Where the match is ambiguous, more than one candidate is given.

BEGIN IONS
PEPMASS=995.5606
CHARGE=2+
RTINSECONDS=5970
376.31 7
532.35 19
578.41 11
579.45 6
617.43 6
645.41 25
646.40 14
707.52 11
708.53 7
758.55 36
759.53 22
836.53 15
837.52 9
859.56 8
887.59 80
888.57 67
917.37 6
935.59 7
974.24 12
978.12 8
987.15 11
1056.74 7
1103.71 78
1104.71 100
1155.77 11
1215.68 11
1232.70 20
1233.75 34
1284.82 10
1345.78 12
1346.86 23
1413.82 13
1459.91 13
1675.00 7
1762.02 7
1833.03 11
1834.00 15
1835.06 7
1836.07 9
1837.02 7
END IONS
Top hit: (tmt)-SSQLLEPAVEETTK(tmt) [almost certain, 99%]
PTMs: a TMT 6/10/11-plex tag on the N-terminus and a TMT 6/10/11-plex tag on K14; Chemical formula: C81[13C]8H150N18[15N]2O30; Monoisotopic mass: 1989.1036 Da; Explained intensity: 48%; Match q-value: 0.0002; Measured neutral mass: 1989.107 Da; Order not fixed by the main ion series: S1-Q3, P7-A8, T12-K14
Peak annotations:
887.59 b6
1103.71 y8
758.55 b5
645.41 b4
759.53 b5 isotope
1232.70 y9
532.35 b3
836.53 y5
646.40 b4 isotope
1345.78 y10
1215.68 y9-NH3
578.41 y3
707.52 y4
859.56 a6
935.59 y6
617.43 a4

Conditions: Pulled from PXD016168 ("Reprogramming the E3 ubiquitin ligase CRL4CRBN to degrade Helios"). The sample was obtained from Homo sapiens. Experimental condition: run type: fraction series; strain: Jurkat; material: cells; health: T-cell acute lymphoblastic leukemia cell line; time: 4 hours; tmt channels: vehicle (DMSO) x3, ALV1 1 µM, ALV2 1 µM; fraction: 15. The digest was prepared with trypsin. Recorded with CID fragmentation (instrument: Orbitrap Fusion Lumos). MS2 resolution: low (0.5 m/z tolerance).